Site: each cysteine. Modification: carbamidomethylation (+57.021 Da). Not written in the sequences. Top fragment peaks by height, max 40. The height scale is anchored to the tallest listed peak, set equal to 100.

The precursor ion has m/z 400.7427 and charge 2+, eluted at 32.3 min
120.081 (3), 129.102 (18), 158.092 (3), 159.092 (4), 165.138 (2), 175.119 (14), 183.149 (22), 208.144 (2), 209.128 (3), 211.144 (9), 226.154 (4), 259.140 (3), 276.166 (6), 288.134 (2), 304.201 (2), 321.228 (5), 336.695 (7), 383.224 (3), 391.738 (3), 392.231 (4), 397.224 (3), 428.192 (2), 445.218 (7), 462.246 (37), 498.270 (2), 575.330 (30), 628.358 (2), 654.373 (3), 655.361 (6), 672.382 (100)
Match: KPIWTR, 99%
PTMs: none
Chemical formula: C38H61N11O8
Neutral mass: 799.471 Da
Stretches of unproven order: none
Labelled peaks:
175.119,y1
276.166,y2
462.246,y3
575.330,y4
672.382,y5
336.695,y5++
226.154,b2
158.092,y1-NH3
259.140,y2-NH3
445.218,y3-NH3
654.373,y5-H2O
655.361,y5-NH3
208.144,b2-H2O
209.128,b2-NH3
321.228,b3-H2O
391.738,precursor-H2O++
392.231,precursor-NH3++
183.149,int(PI-CO)
211.144,int(PI)
288.134,int(WT)
397.224,int(PIW)
498.270,int(PIWT)
159.092,imm W

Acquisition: Source species: Homo sapiens. Fragmentation: HCD.